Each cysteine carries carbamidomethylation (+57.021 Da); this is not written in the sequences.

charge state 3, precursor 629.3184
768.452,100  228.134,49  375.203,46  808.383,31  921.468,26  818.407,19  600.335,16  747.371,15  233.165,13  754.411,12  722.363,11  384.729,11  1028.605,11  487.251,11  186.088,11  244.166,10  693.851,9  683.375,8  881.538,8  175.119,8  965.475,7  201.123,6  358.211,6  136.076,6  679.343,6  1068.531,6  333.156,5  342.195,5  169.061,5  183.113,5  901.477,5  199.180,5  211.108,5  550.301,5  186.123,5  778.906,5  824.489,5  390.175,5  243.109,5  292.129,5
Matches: {"VLEHAEEIFAM[Oxidation]IENPK": "confident"}
Mods: oxidation on M11 | Calculated mass: 1884.9292 Da | Bond coverage: 10 of 15 | Order not shown by the fragments: V1-A5, P15-K16
Annotation:
- b_7, 808.383
- b_8, 921.468
- y_7, 818.407
- y_5, 600.335
- y_6, 747.371
- y_7-CH4SO, 754.411
- y_4, 487.251
- y_2, 244.166
- y_6-CH4SO, 683.375
- y_8, 965.475
- y_3, 358.211
- b_6, 679.343
- b_9, 1068.531
- y_8-CH4SO, 901.477
- b_5, 550.301

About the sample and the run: The sample: organism: Synechococcus; treatment: cyanophage infection. Protein digestion was performed with trypsin. Spectra from Q Exactive, fragmentation method HCD.